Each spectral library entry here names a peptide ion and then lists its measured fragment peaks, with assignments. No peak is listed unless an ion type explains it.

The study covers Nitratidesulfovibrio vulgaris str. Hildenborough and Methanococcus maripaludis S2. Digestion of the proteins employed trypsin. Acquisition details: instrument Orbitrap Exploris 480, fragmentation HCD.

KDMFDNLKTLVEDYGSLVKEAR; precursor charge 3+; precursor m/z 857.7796
120.081 24 Imm-F
244.129 21 b2
246.157 54 y2
430.254 17 y8 2+
503.294 43 y4
511.786 50 y9 2+
547.270 19 b9 2+
602.366 42 y5
603.812 17 b10 2+
633.821 17 y11 2+
637.265 26 b5
653.349 16 b11 2+
715.449 26 y6
775.383 38 b13 2+
776.739 17 y20 3+
790.424 20 y14 2+
802.481 33 y7
851.783 34 p-H2O 3+
852.110 80 p-NH3 3+
854.474 29 y15 2+
859.501 100 y8
864.392 38 b7
968.027 21 y17 2+
992.492 23 b8
1022.565 63 y9
1025.553 25 y18 2+
1099.087 27 y19 2+
1137.591 72 y10
1163.592 18 b20 2+
1164.606 31 y20 2+
1222.121 27 y21 2+
1222.617 45 y21 2+ isotope
1266.634 95 y11
1365.704 31 y12
Probability: 0.99

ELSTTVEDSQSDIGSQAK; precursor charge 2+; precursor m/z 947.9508
201.124 6 y2-NH3
215.140 27 a2
218.151 12 y2
225.124 6 b2-H2O
243.135 15 b2
312.157 18 b3-H2O
330.167 11 b3
346.210 7 y3
413.205 15 b4-H2O
433.243 12 y4
490.264 58 y5
514.253 24 b5-H2O
532.264 6 b5
603.348 29 y6
613.323 14 b6-H2O
718.376 16 y7
805.409 33 y8
933.471 13 y9
1020.501 36 y10
1135.527 51 y11
1246.562 15 y12-H2O
1264.571 100 y12
1363.642 39 y13
1464.691 21 y14
1565.742 7 y15
Probability: 0.99

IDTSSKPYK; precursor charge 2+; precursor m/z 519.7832
129.102 100 y1-H2O
130.087 22 y1-NH3
136.076 48 Imm-Y
147.113 55 y1
201.124 34 a2
229.119 51 b2
405.723 30 y7 2+
407.230 47 y3
463.236 24 y8 2+
510.771 46 p-H2O 2+
709.389 33 y6
810.438 79 y7
907.447 20 y8-H2O
925.464 86 y8
Probability: 0.90

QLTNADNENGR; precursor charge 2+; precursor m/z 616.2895
175.120 30 y1
214.156 43 a2
216.099 11 int. TN
224.140 12 b2-H2O
225.124 7 b2-NH3
232.141 7 y2
242.151 17 b2
325.187 7 b3-H2O
326.171 9 b3-NH3
343.199 7 b3
346.184 14 y3
440.215 7 b4-NH3
475.230 9 y4
511.253 13 b5-NH3
589.271 45 y5
607.282 90 p-H2O 2+
704.299 46 y6
775.335 40 y7
872.347 8 y8-NH3
889.380 44 y8
990.428 100 y9
Probability: 0.99